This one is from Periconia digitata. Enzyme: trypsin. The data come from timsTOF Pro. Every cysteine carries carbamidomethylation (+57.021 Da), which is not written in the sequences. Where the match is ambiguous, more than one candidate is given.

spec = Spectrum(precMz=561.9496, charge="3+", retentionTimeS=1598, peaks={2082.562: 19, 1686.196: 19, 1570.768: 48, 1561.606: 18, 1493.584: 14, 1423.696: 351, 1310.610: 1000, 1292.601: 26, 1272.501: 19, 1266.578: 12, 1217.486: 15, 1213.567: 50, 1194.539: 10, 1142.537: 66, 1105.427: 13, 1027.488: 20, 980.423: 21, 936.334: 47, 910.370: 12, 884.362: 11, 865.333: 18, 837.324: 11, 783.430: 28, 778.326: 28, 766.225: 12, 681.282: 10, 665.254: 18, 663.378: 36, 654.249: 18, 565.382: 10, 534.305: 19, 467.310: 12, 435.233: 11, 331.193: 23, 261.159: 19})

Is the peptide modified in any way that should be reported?
No, none.

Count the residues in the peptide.
Length: 15 residues.

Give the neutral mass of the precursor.
Neutral mass: 1682.827 Da; formula: (m/z − 1.00728) × 3.

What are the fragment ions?
331.193 [y3]; 783.430 [y7]; 1027.488 [y9]; 1142.537 [y10]; 1213.567 [y11]; 1310.610 [y12]; 1423.696 [y13]; 1570.768 [y14]; 261.159 [b2]; 1292.601 [y12-H2O]

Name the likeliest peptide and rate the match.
{"IFLPADDEHLTTPSK": "very strong"}

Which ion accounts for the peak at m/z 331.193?
The ion y3 accounts for m/z 331.193: the last 3 residues (PSK), charge 1+.

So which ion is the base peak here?
m/z 1310.610, ion y12, the last 12 residues (PADDEHLTTPSK), charge 1+.